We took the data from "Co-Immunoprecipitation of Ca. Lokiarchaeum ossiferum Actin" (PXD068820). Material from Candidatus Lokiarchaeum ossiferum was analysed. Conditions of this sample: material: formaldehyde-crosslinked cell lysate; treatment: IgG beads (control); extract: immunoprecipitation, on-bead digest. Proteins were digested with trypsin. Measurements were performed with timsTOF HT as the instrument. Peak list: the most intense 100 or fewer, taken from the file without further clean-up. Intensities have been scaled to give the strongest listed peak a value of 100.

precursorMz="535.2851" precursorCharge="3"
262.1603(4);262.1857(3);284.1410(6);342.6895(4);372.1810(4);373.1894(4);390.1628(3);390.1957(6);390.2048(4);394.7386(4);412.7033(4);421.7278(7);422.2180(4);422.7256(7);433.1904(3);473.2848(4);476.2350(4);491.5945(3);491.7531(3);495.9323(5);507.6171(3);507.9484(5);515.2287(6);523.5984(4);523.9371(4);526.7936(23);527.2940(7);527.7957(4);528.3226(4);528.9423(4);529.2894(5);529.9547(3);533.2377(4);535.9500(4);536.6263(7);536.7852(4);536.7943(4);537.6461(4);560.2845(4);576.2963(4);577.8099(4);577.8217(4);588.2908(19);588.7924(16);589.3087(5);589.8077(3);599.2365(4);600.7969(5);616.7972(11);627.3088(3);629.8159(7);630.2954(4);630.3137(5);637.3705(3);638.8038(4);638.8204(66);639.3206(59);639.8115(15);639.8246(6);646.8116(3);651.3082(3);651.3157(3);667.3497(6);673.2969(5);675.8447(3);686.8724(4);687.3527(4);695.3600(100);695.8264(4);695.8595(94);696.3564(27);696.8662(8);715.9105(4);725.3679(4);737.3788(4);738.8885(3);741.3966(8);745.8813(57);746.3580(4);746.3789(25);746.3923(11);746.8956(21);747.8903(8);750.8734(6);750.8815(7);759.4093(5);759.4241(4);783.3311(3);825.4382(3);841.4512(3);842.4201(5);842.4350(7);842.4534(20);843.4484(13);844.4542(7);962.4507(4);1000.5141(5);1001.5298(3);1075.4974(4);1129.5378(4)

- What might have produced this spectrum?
  LTITGRPNTPYEGGK
Chance of being right: 0.99
Alternatives: n/a

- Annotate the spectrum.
  390.1957 y4, 962.4507 y9, 588.2908 y11²⁺, 638.8204 y12²⁺, 695.3600 y13²⁺, 745.8813 y14²⁺, 372.1810 y4-H2O, 629.8159 y12-H2O²⁺, 630.2954 y12-NH3²⁺, 737.3788 y14-NH3²⁺, 529.2894 parent-H2O³⁺, 390.1628 internal PYE, 588.7924 y11²⁺ M+1, 630.3137 y12-H2O²⁺ M+1, 639.3206 y12²⁺ M+1, 639.8246 y12²⁺ M+2, 695.8595 y13²⁺ M+1, 696.3564 y13²⁺ M+2, 746.3789 y14²⁺ M+1

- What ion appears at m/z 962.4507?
  The identity of the m/z 962.4507 peak is y9: the last 9 residues (PNTPYEGGK), charge 1+.

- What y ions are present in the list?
  y4, y9, y11, y12, y13 and y14.